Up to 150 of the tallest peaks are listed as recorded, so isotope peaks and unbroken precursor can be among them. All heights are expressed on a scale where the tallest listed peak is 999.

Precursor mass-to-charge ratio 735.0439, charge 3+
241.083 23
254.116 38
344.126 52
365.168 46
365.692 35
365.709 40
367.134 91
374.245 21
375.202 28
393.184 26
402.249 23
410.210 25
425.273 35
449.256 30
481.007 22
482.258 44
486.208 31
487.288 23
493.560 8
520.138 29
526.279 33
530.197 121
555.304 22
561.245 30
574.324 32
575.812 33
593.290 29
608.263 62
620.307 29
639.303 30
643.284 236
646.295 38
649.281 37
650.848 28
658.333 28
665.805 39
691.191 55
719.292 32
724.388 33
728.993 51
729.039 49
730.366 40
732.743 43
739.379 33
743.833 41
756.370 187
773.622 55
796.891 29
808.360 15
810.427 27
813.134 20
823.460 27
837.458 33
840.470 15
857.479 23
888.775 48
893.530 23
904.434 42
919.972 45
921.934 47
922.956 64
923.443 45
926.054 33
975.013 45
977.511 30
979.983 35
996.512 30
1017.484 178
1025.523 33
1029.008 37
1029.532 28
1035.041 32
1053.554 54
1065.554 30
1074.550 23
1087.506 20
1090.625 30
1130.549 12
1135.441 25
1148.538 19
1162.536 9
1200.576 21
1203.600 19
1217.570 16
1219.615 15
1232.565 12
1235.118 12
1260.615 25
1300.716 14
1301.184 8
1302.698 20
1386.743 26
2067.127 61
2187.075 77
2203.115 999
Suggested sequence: HGGN(deam)YLLFNLSEQRPDITK (90%)
Modified residues: deamidation on N4
Elemental formula: C98H151N27O31
Theoretical neutral mass: 2202.1069 Da
Precursor mass error: +1.3 ppm
Matched intensity: 48%
Bond coverage: 11 of 18
Protein match: Tensin-1 (Tns1, E9Q0S6)
Location: 222-240
Taxon: Mus musculus
Order taken from the database: H1-N4, Q13-D16, I17-T18
Matched peaks: 2203.115 is prec; 643.284 is b6; 756.370 is b7; 1017.484 is b9; 530.197 is b5; 367.134 is b4; 729.039 is prec-H2O³⁺; 921.934 is b16²⁺; 1029.008 is b18²⁺; 724.388 is y12²⁺; 837.458 is y14²⁺; 996.512 is y17-NH3²⁺; 375.202 is internal LFN; 650.848 is y11²⁺; 857.479 is y7; 555.304 is y5-H2O; 1200.576 is b11-NH3; 374.245 is internal LLF; 1217.570 is b11; 840.470 is y7-NH3; 1130.549 is b10

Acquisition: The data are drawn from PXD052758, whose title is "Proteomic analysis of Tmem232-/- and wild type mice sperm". The sample under study is from Mus musculus. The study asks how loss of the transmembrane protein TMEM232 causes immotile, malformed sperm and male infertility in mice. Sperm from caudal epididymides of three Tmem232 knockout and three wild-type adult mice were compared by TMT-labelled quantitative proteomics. Sample conditions: material: sperm from caudal epididymis; time: 8 weeks old; multiplexed genotypes: Tmem232 knockout and wild type. The digestion used trypsin. MS used: timsTOF Pro. Where isotope peaks gave a fragment's charge, it was converted to its singly charged m/z.